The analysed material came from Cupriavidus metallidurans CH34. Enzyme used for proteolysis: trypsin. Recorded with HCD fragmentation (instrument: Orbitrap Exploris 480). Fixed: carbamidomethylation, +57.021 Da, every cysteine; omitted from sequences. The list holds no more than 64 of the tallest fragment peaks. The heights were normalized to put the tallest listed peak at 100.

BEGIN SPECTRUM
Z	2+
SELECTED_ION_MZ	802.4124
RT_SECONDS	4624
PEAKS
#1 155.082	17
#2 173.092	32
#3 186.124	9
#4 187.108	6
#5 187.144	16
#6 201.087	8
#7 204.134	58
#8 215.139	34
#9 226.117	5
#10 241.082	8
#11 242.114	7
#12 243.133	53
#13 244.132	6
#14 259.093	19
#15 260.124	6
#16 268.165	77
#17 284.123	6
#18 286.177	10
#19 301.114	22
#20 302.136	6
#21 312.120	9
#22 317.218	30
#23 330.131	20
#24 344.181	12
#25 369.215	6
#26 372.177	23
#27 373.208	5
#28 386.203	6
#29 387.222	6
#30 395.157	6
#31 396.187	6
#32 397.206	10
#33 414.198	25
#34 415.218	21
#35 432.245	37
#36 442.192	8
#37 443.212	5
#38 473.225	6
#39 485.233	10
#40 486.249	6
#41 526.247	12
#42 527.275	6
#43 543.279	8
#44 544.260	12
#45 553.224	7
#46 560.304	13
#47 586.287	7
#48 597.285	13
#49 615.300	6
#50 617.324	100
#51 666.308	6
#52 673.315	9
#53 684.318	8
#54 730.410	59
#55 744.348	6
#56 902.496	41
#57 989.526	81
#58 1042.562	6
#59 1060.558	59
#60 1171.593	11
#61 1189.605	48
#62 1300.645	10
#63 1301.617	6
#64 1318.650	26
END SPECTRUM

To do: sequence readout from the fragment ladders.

A neutral mass of 1602.810 Da follows from the precursor at m/z 802.4124 with charge 2+.

y ladder, starting at 19.018 for water plus a proton, read from the C-terminus:
y2 204.134: +185.116 = a gap (could be G + K, in either order)
y3 317.218: +113.084 = L/I
y4 432.245: +115.027 = D
y5 560.304: +128.059 = Q
y6 617.324: +57.020 = G
y7 730.410: +113.086 = L/I
y9 902.496: +172.086 = a gap (could be A + T, in either order)
y10 989.526: +87.030 = S
y11 1060.558: +71.032 = A
y12 1189.605: +129.047 = E
y13 1318.650: +129.045 = E
What is left from the last y ion to MH+: 285.17 = a gap (could be V + W, in either order)

Reading the b ions from the N-terminus, with a proton (1.007) as the start:
b2 173.092: +172.085 = a gap (could be A + T, in either order)
b3 286.177: +113.085 = L/I
b4 415.218: +129.041 = E
b5 544.260: +129.042 = E
b6 615.300: +71.040 = A

These steps get as far as [172.085]LEEAS[172.086]LGQDL[185.116], leaving the gaps open. Leu and Ile weigh the same, so both are written L.

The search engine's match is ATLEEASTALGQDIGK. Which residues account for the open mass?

AT accounts for the 172.085 gap (calc. 172.085).
TA accounts for the 172.086 gap (calc. 172.085).
GK accounts for the 185.116 gap (calc. 185.116).
Whole peptide: calculated 1602.810 Da, measured 1602.810.

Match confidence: confident, 99%
Fragment annotation: 155.082 [b(2)-H2O], 173.092 [b(2)], 186.124 [y(2)-H2O], 187.108 [y(2)-NH3], 187.144 [internal TL-CO], 201.087 [internal EA], 204.134 [y(2)], 215.139 [internal TL], 241.082 [internal EE-H2O], 242.114 [internal AST-H2O], 243.133 [internal LE], 259.093 [internal EE], 260.124 [internal AST], 268.165 [b(3)-H2O], 286.177 [b(3)], 301.114 [internal GQD], 312.120 [internal EEA-H2O], 317.218 [y(3)], 330.131 [internal EEA], 344.181 [internal TLE], 372.177 [internal LEE], 373.208 [internal STAL], 387.222 [a(4)], 397.206 [b(4)-H2O], 414.198 [internal LGQD], 415.218 [b(4)], 432.245 [y(4)], 443.212 [internal LEEA], 473.225 [internal TLEE], 526.247 [b(5)-H2O], 543.279 [y(5)-NH3], 544.260 [b(5)], 560.304 [y(5)], 597.285 [b(6)-H2O], 615.300 [b(6)], 617.324 [y(6)], 684.318 [b(7)-H2O], 730.410 [y(7)], 902.496 [y(9)], 989.526 [y(10)], 1042.562 [y(11)-H2O], 1060.558 [y(11)], 1171.593 [y(12)-H2O], 1189.605 [y(12)], 1300.645 [y(13)-H2O], 1301.617 [y(13)-NH3], 1318.650 [y(13)]